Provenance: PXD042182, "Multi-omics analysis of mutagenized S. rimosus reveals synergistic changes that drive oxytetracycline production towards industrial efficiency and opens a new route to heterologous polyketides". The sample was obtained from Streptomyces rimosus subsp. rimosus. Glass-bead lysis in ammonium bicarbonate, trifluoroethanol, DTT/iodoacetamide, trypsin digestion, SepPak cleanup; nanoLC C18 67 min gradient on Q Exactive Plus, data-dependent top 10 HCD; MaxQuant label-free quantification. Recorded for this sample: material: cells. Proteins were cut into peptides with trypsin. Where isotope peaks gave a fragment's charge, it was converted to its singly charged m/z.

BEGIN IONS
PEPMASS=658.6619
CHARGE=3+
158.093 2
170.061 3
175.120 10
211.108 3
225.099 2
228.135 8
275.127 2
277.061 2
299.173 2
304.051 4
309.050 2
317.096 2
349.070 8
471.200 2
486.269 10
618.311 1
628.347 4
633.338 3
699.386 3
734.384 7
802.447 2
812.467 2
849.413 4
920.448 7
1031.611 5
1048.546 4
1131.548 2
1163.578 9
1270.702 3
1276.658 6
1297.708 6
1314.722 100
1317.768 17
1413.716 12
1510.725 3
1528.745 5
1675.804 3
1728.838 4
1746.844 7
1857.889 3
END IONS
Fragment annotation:
* 158.093 = y1-NH3
* 175.120 = y1
* 211.108 = b2-NH3
* 228.135 = b2
* 299.173 = b3
* 471.200 = AFN(+0.98)H internal
* 486.269 = y4
* 633.338 = y5
* 734.384 = y6
* 849.413 = y7
* 920.448 = y8
* 1048.546 = y9
* 1163.578 = y10
* 1276.658 = y11
* 1413.716 = y12
* 1510.725 = y13-H2O
* 1528.745 = y13
* 1675.804 = y14
* 1728.838 = y15-H2O
* 1746.844 = y15
* 1857.889 = y16-NH3
Best candidate: VQAFN(+0.98)HLDKADTFPVDR
Probability: 98%
Mods: deamidation on N5; Molecular formula: C88H132N24O28; Calculated mass: 1972.9643 Da; Error: -0.2 ppm; Matched intensity: 40%; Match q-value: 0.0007; From protein: Cysteine protease YraA (yraA1, A0ABY3YVX8); Location: 41-57; Protein's organism: Streptomyces rimosus; Precursor neutral mass: 1972.964 Da; Residues whose order the peaks leave open: V1-Q2, P14-D16